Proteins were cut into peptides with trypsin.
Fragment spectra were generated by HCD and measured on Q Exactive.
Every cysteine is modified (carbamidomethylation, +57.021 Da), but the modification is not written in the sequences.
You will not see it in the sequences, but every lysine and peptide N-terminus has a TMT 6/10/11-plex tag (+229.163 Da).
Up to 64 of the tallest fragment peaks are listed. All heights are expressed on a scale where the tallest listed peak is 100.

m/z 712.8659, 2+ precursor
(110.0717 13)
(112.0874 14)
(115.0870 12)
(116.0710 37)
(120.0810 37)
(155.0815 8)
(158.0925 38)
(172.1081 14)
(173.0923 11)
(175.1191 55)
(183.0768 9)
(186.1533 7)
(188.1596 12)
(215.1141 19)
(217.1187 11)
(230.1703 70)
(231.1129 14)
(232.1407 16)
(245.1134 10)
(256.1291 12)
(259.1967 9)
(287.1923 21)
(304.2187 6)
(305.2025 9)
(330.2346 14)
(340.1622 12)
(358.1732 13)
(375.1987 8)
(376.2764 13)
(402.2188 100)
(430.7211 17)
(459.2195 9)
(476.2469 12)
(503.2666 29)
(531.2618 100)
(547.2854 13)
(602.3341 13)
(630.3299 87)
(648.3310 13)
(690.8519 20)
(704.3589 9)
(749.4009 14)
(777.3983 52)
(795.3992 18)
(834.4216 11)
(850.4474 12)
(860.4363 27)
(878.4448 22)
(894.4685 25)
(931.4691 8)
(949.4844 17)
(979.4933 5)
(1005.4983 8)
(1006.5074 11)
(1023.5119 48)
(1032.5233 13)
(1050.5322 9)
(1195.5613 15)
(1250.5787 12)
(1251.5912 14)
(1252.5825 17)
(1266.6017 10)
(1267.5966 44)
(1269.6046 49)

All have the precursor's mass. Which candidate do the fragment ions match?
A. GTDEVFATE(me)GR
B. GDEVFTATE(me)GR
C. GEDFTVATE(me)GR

Pick B, GDEVFTATE(me)GR. For the b and y ions, the match counts are 10 for A, 17 for B and 11 for C.

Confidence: 0.90
Identified fragments:
402.2188: b2
531.2618: b3
630.3299: b4
230.1703: cleaved tag
175.1191: y1
777.3983: b5
1023.5119: y9
158.0925: y1-NH3
120.0810: immonium F
503.2666: a3
860.4363: b6-H2O
894.4685: y8
878.4448: b6
287.1923: b1
215.1141: y2-NH3
795.3992: y7
949.4844: b7
232.1407: y2
112.0874: immonium R-NH3
749.4009: a5
602.3341: a4
358.1732: y3-NH3
547.2854: y5
648.3310: y6
1032.5233: b8-H2O
476.2469: y4
850.4474: a6
217.1187: internal TE(me)-CO
173.0923: internal TA
245.1134: internal TE(me)
1050.5322: b8
704.3589: prec-NH3++
459.2195: y4-NH3
259.1967: a1
931.4691: b7-H2O
375.1987: y3
1005.4983: y9-H2O
155.0815: internal TA-H2O